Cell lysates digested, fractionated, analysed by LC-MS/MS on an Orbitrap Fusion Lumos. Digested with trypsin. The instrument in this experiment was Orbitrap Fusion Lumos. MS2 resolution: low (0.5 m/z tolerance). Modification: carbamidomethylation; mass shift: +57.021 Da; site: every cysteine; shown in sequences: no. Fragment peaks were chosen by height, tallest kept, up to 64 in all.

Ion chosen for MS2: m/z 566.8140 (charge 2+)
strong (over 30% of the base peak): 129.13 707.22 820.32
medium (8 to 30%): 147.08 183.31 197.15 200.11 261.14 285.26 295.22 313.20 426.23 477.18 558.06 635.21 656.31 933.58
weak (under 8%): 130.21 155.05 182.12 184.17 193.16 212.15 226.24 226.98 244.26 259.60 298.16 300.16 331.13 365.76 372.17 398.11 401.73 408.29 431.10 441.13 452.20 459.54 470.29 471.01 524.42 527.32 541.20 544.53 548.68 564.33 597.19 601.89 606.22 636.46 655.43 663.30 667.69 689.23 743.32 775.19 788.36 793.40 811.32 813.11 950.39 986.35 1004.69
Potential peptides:
1. KAILTESENK: very high, 99%
Mods: none; Monoisotopic mass: 1131.6136 Da; Precursor mass error: -0.1 ppm; Bonds covered: 8 of 9; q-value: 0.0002; Observed mass: 1131.613 Da
Fragment assignments: 129.13 [y1-H2O]; 147.08 [y1]; 182.12 [b2-H2O]; 200.11 [b2]; 261.14 [y2]; 285.26 [a3]; 295.22 [b3-H2O]; 313.20 [b3]; 408.29 [b4-H2O]; 426.23 [b4]; 477.18 [y4]; 527.32 [b5]; 558.06 [prec-H2O²⁺]; 606.22 [y5]; 656.31 [b6]; 689.23 [y6-H2O]; 707.22 [y6]; 743.32 [b7]; 820.32 [y7]; 933.58 [y8]